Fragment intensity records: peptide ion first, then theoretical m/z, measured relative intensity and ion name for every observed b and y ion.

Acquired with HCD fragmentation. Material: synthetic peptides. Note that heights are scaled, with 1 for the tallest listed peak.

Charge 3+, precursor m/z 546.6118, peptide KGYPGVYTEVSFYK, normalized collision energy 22
147.113 ... 0.06 "y1" / 186.124 ... 0.01 "b2" / 223.624 ... 0.01 "b4++" / 252.134 ... 0.01 "b5++" / 272.642 ... 0.01 "y4++" /
301.668 ... 0.03 "b6++" / 310.176 ... 0.09 "y2" / 322.176 ... 0.05 "y5++" / 349.187 ... 0.05 "b3" / 383.200 ... 0.04 "b7++" /
386.697 ... 0.02 "y6++" / 433.724 ... 0.15 "b8++" / 437.221 ... 0.21 "y7++" / 446.240 ... 0.01 "b4" / 457.245 ... 0.09 "y3" /
498.245 ... 0.05 "b9++" / 503.261 ... 0.29 "b5" / 518.753 ... 0.26 "y8++" / 544.277 ... 0.43 "y4" / 547.779 ... 0.04 "b10++" /
568.287 ... 0.01 "y9++" / 591.295 ... 0.02 "b11++" / 602.330 ... 1.00 "b6" / 643.345 ... 0.48 "y5" / 645.324 ... 0.03 "y11++" /
664.830 ... 0.01 "b12++" / 726.856 ... 0.01 "y12++" / 746.361 ... 0.02 "b13++" / 755.367 ... 0.01 "y13++" / 765.393 ... 0.33 "b7" /
772.388 ... 0.39 "y6" / 866.441 ... 0.08 "b8" / 873.435 ... 0.39 "y7" / 995.483 ... 0.12 "b9" / 1036.499 ... 0.12 "y8" /
1094.552 ... 0.01 "b10" / 1181.584 ... 0.01 "b11" / 1328.652 ... 0.01 "b12"

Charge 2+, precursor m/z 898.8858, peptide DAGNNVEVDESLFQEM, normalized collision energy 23
150.058 ... 0.44 "y1" / 279.101 ... 0.61 "y2" / 407.159 ... 0.65 "y3" / 472.179 ... 0.15 "b5" / 554.228 ... 1.00 "y4" /
571.247 ... 0.82 "b6" / 667.312 ... 0.17 "y5" / 700.290 ... 0.38 "b7" / 754.344 ... 0.22 "y6" / 799.358 ... 0.80 "b8" /
883.387 ... 0.17 "y7" / 914.385 ... 0.19 "b9" / 998.414 ... 0.34 "y8" / 1043.428 ... 0.30 "b10" / 1097.482 ... 0.26 "y9" /
1130.460 ... 0.19 "b11" / 1226.525 ... 0.35 "y10" / 1243.544 ... 0.39 "b12"

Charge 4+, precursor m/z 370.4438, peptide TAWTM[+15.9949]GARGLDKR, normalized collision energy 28
173.092 ... 0.23 "b2" / 175.119 ... 0.22 "y1" / 291.507 ... 0.01 "y8+++" / 303.214 ... 1.00 "y2" / 340.519 ... 0.01 "y9+++" /
359.171 ... 0.01 "b3" / 372.727 ... 0.01 "y6++" / 374.201 ... 0.09 "y10+++" / 408.246 ... 0.02 "y7++" / 418.241 ... 0.02 "y3" /
436.228 ... 0.05 "y11+++" / 436.757 ... 0.38 "y8++" / 510.274 ... 0.28 "y9++" / 560.798 ... 0.67 "y10++" / 588.346 ... 0.02 "y5" /
653.838 ... 0.05 "y11++"

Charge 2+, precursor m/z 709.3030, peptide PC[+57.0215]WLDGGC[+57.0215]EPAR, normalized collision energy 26
175.119 ... 0.37 "y1" / 258.091 ... 1.00 "b2" / 343.209 ... 0.24 "y3" / 444.170 ... 0.45 "b3" / 472.251 ... 0.03 "y4" /
557.254 ... 0.28 "b4" / 580.761 ... 0.03 "y10++" / 632.282 ... 0.06 "y5" / 660.777 ... 0.25 "y11++" / 672.281 ... 0.36 "b5" /
689.304 ... 0.13 "y6" / 746.325 ... 0.78 "y7" / 861.352 ... 0.92 "y8" / 974.436 ... 0.57 "y9" / 1075.397 ... 0.07 "b9" /
1160.515 ... 0.91 "y10" / 1320.546 ... 0.14 "y11"

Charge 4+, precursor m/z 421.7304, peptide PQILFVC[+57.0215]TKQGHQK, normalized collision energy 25
147.113 ... 0.12 "y1" / 226.119 ... 0.23 "b2" / 275.171 ... 0.04 "y2" / 329.499 ... 0.08 "y8+++" / 339.203 ... 0.36 "b3" /
362.522 ... 0.08 "y9+++" / 363.206 ... 0.02 "y6++" / 411.545 ... 0.03 "y10+++" / 412.230 ... 0.08 "y3" / 413.730 ... 0.15 "y7++" /
449.240 ... 0.02 "y11+++" / 452.287 ... 0.33 "b4" / 469.252 ... 0.05 "y4" / 493.745 ... 1.00 "y8++" / 513.270 ... 0.02 "b13+++" /
543.280 ... 0.51 "y9++" / 597.310 ... 0.06 "y5" / 599.355 ... 0.28 "b5" / 616.814 ... 0.26 "y10++" / 673.356 ... 0.07 "y11++" /
698.424 ... 0.03 "b6" / 725.405 ... 0.04 "y6" / 826.453 ... 0.03 "y7" / 986.484 ... 0.01 "y8"

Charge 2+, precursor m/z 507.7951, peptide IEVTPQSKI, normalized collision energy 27
132.102 ... 0.01 "y1" / 243.134 ... 1.00 "b2" / 260.197 ... 0.03 "y2" / 286.674 ... 0.06 "y5++" / 337.198 ... 0.01 "y6++" /
342.202 ... 0.13 "b3" / 347.229 ... 0.06 "y3" / 386.732 ... 0.01 "y7++" / 442.248 ... 0.03 "b8++" / 443.250 ... 0.09 "b4" /
451.253 ... 0.01 "y8++" / 475.287 ... 0.02 "y4" / 572.340 ... 0.69 "y5" / 668.361 ... 0.01 "b6" / 673.388 ... 0.41 "y6" /
772.456 ... 0.87 "y7" / 883.488 ... 0.07 "b8" / 901.499 ... 0.31 "y8"

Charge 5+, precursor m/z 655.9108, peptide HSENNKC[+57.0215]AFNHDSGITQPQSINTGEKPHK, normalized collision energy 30
147.113 ... 0.08 "y1" / 225.098 ... 0.07 "b2" / 284.172 ... 0.03 "y2" / 348.195 ... 0.02 "y6++" / 354.141 ... 0.03 "b3" /
381.224 ... 0.19 "y3" / 398.719 ... 0.10 "y7++" / 435.680 ... 0.04 "b7++" / 445.905 ... 0.22 "y12+++" / 455.741 ... 0.06 "y8++" /
468.184 ... 0.04 "b4" / 471.198 ... 0.03 "b8++" / 485.534 ... 0.11 "b12+++" / 509.319 ... 0.06 "y4" / 512.283 ... 0.02 "y9++" /
514.544 ... 0.04 "b13+++" / 533.552 ... 0.17 "b14+++" / 555.799 ... 0.10 "y10++" / 571.246 ... 0.12 "b15+++" / 582.227 ... 0.06 "b5" /
601.754 ... 0.03 "b10++" / 604.929 ... 0.19 "b16+++" / 619.828 ... 0.04 "y11++" / 647.615 ... 0.23 "b17+++" / 668.354 ... 1.00 "y12++" /
695.383 ... 0.15 "y6" / 710.322 ... 0.05 "b6" / 727.797 ... 0.05 "b12++" / 732.384 ... 0.02 "y13++" / 771.313 ... 0.04 "b13++" /
782.908 ... 0.04 "y14++" / 796.431 ... 0.16 "y7" / 799.824 ... 0.22 "b14++" / 856.366 ... 0.31 "b15++" / 906.890 ... 0.19 "b16++" /
910.474 ... 0.22 "y8" / 911.476 ... 0.27 "y17++" / 970.919 ... 0.19 "b17++" / 1023.558 ... 0.04 "y9" / 1110.590 ... 0.08 "y10" /
1335.702 ... 0.03 "y12"

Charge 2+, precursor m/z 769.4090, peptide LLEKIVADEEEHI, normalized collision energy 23
227.175 ... 0.16 "b2" / 269.161 ... 0.36 "y2" / 356.218 ... 0.16 "b3" / 398.203 ... 0.08 "y3" / 484.313 ... 0.19 "b4" /
591.804 ... 0.23 "y10++" / 597.397 ... 0.43 "b5" / 656.325 ... 0.64 "y11++" / 696.465 ... 0.40 "b6" / 703.862 ... 1.00 "b12++" /
712.867 ... 0.49 "y12++" / 767.503 ... 0.21 "b7" / 771.316 ... 0.25 "y6" / 842.353 ... 0.47 "y7" / 882.529 ... 0.15 "b8" /
941.421 ... 0.73 "y8" / 1054.505 ... 0.53 "y9" / 1140.615 ... 0.12 "b10" / 1269.657 ... 0.18 "b11" / 1311.643 ... 0.13 "y11"